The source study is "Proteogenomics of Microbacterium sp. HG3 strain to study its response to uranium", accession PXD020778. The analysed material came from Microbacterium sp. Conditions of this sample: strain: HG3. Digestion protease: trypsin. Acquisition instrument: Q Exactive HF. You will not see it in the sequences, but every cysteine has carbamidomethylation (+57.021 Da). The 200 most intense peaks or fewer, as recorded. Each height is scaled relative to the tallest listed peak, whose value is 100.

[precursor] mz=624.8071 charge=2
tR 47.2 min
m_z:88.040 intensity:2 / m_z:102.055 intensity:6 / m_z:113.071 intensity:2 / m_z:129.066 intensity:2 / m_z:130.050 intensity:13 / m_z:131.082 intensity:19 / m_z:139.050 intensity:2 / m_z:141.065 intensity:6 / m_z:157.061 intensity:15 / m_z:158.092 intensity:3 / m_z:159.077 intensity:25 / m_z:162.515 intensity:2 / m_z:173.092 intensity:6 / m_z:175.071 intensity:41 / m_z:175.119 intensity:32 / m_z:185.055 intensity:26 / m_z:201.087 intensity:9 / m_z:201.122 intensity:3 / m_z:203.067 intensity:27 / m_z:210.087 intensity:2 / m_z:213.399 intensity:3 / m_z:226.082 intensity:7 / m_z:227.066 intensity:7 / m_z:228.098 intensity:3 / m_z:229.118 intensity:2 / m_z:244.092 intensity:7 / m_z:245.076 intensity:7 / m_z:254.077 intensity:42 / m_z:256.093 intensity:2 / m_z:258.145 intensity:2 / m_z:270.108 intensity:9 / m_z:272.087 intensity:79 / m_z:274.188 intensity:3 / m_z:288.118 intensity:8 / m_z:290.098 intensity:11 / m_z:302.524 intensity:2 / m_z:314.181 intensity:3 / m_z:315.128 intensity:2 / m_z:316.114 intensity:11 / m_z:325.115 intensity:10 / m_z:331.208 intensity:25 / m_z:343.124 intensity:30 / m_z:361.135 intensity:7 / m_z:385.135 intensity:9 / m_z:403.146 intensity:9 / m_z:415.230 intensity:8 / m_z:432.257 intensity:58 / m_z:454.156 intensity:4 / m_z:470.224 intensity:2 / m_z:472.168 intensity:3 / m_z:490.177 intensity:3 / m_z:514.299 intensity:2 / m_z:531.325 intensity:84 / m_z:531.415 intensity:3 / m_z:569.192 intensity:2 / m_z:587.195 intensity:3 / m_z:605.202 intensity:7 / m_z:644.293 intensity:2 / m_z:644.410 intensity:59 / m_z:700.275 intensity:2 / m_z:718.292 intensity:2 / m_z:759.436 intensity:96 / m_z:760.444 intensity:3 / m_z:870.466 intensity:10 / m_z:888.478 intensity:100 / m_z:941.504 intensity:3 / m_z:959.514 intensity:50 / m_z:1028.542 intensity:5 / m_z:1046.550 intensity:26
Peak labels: y1 175.119, y2 274.188, y3 331.208, y4 432.257, y5 531.325, y6 644.410, y7 759.436, y8 888.478, y9 959.514, y10 1046.550, b2 203.067, b3 290.098, b4 361.135, b5 490.177, b6 605.202, b7 718.292, y1-NH3 158.092, y3-NH3 314.181, y4-NH3 415.230, y5-NH3 514.299, y8-H2O 870.466, y9-H2O 941.504, y10-H2O 1028.542, b2-H2O 185.055, b3-H2O 272.087, b4-H2O 343.124, b5-H2O 472.168, b6-H2O 587.195, b7-H2O 700.275, a1 88.040, a2 175.071, int. SA-CO 131.082, int. SA-H2O 141.065, int. SA 159.077, int. AE-CO 173.092, int. AE 201.087, int. VT 201.122, int. ED-H2O 227.066, int. DI 229.118, int. ED 245.076, int. VTG 258.145, int. SAE-H2O 270.108, int. SAE 288.118, int. AED 316.114, int. SAED 403.146, imm E 102.055, y7 iso1 760.444
Possible sequences:
- DSSAEDIVTGVR | confident
PTMs: none; Monoisotopic mass: 1247.5994 Da; Error: +0.2 ppm; Order taken from the database: D1-S2